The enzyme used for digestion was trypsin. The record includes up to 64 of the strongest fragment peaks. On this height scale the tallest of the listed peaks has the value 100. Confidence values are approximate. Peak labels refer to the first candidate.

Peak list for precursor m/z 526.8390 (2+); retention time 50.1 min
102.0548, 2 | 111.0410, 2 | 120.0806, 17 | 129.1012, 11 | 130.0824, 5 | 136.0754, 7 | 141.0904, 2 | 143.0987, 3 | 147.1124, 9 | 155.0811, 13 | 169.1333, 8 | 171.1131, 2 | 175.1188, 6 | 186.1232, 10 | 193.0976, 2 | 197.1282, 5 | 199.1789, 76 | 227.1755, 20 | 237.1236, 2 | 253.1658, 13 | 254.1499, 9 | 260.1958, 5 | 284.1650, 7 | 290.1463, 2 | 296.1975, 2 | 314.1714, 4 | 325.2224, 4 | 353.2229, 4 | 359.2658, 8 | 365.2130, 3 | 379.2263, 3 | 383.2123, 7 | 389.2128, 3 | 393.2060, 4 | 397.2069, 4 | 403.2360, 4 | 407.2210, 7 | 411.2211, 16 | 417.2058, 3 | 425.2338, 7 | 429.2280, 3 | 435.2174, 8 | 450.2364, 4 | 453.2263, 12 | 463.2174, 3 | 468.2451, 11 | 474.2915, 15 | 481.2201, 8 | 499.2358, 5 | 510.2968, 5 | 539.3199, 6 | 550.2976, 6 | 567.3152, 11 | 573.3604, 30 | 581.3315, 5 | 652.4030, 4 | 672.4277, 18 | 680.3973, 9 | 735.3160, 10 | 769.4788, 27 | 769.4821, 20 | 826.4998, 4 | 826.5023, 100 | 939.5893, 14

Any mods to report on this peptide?
Modifications to report: none.

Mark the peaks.
147.1124 y1 +K, 260.1958 y2 +L, 359.2658 y3 +V, 474.2915 y4 +D, 573.3604 y5 +V, 672.4277 y6 +V, 769.4821 y7 +P, 826.5023 y8 +G, 939.5893 y9 +L, 227.1755 b2 +LL, 129.1012 y1-18, 199.1789 a2, 155.0811 internal GP, 169.1333 internal PV-28, 171.1131 internal LG, 197.1282 internal PV, 254.1499 internal GPV, 296.1975 internal PVV, 314.1714 internal VVD, 411.2211 internal PVVD

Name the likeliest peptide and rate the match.
LLGPVVDVLK
Reliability: 99%

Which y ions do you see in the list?
y1, y2, y3, y4, y5, y6, y7, y8 and y9.